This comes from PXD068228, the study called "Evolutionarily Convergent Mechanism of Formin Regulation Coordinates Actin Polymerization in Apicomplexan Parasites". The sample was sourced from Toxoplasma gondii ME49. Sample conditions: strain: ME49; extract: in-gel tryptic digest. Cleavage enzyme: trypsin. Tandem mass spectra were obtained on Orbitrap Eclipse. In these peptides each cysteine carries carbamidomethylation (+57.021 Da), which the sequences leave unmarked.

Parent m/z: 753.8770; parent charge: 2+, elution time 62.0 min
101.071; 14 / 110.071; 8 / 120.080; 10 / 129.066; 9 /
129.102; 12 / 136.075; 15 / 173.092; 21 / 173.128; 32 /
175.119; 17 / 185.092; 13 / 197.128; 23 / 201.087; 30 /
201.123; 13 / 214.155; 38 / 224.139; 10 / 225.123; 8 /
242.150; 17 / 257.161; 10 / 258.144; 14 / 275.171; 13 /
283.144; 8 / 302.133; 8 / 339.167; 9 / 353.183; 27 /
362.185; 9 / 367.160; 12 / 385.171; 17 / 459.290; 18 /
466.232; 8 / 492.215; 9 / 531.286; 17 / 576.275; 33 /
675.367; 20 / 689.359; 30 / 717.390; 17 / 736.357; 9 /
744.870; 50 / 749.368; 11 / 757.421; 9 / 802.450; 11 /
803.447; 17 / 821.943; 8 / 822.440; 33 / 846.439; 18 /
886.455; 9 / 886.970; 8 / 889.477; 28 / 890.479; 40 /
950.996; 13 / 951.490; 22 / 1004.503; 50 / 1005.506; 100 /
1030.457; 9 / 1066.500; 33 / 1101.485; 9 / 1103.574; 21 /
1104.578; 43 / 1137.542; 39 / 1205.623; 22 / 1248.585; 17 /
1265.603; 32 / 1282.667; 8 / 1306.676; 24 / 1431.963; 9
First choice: QIQADEFSEALQK (0.99)
Mods: none
Elemental formula: C65H103N17O24
Calculated monoisotopic mass: 1505.7362 Da
Mass error: +2.2 ppm
Cleavages seen: 8 of 12
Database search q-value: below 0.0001
Source protein: Cysteine repeat modular protein A (TGRH88_069420, A0A7J6K144)
Residues: 2948-2960
Taxon: Toxoplasma gondii
Residues the ladder does not order: Q1-I2, S8-E9, A10-L11, Q12-K13
Labelled peaks: 744.870 precursor-H2O^2+; 1137.542 y10; 214.155 a2; 1066.500 y9; 822.440 y7; 1265.603 y11; 353.183 b3-NH3; 951.490 y8; 675.367 y6; 459.290 y4; 1248.585 y11-NH3; 242.150 b2; 101.071 a1; 258.144 y2-NH3; 275.171 y2; 129.102 y1-H2O; 257.161 y2-H2O; 224.139 b2-H2O; 120.080 Imm-F; 1101.485 b10-H2O; 1030.457 b9-H2O; 225.123 b2-NH3